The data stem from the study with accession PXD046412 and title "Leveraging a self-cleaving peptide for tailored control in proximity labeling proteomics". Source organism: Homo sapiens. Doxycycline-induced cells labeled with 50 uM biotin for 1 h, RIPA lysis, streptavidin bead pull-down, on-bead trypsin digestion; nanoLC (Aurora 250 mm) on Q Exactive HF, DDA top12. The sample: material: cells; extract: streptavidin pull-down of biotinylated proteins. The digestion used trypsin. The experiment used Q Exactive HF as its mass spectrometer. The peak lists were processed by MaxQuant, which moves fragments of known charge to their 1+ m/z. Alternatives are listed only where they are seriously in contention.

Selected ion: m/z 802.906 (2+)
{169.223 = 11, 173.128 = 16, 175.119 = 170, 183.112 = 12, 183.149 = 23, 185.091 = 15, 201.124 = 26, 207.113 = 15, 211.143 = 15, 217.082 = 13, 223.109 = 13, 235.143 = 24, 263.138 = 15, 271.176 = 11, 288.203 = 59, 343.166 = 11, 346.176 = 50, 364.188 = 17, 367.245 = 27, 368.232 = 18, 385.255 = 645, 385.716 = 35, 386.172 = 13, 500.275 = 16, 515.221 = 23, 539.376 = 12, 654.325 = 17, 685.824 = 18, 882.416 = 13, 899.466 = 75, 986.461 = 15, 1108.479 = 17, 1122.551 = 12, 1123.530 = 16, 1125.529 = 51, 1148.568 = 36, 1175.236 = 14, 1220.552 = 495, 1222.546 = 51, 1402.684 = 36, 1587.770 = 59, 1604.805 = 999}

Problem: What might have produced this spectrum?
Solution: ISYVQDENRDPIR
Chance of being right: 0.99

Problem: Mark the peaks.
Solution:
- y1, 175.119
- y2, 288.203
- y3, 385.255
- y4, 500.275
- y6^2+, 385.716
- y7, 899.466
- b2, 201.124
- b3, 364.188
- b10, 1220.552
- y2-17, 271.176
- y3-18, 367.245
- y3-17, 368.232
- y9-17, 1125.529
- b2-18, 183.112
- b3-18, 346.176
- a2, 173.128
- precursor, 1604.805
- internal PI-28, 183.149
- internal PI, 211.143
- internal YV-28, 235.143
- internal YV, 263.138
- internal DENR, 515.221

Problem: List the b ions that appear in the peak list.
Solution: b2, b3 and b10.